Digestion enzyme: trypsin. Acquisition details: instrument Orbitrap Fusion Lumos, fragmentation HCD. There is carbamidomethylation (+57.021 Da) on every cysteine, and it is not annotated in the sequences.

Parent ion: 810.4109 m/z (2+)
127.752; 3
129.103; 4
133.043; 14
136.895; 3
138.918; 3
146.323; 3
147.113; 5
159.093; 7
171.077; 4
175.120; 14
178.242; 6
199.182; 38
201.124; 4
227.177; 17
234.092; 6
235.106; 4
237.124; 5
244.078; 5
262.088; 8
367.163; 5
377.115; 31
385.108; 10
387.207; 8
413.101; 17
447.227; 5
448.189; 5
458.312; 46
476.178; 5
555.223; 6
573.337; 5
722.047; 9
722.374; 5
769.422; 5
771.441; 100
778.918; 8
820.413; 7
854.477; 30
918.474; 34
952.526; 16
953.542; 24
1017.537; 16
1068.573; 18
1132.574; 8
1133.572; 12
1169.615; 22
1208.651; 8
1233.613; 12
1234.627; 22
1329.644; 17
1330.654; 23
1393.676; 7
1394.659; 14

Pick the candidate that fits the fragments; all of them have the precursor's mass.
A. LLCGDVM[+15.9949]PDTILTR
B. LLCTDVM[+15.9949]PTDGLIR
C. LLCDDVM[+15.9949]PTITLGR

Option: B; peptide: LLCTDVM[+15.9949]PTDGLIR. The b and y ion matches total 4 for A, 10 for B and 4 for C.

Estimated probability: 99%
Fragment annotation:
* 133.043 = imm. C(cam)
* 175.120 = y1
* 199.182 = a2
* 227.177 = b2
* 234.092 = int. CT-CO
* 262.088 = int. CT
* 377.115 = int. CTD
* 387.207 = b3
* 458.312 = y4
* 573.337 = y5
* 771.441 = y7
* 854.477 = y8-CH4SO
* 918.474 = y8
* 953.542 = y9-CH4SO
* 1017.537 = y9
* 1068.573 = y10-CH4SO
* 1132.574 = y10
* 1169.615 = y11-CH4SO
* 1233.613 = y11
* 1329.644 = y12-CH4SO
* 1330.654 = y12-CH4SO M+1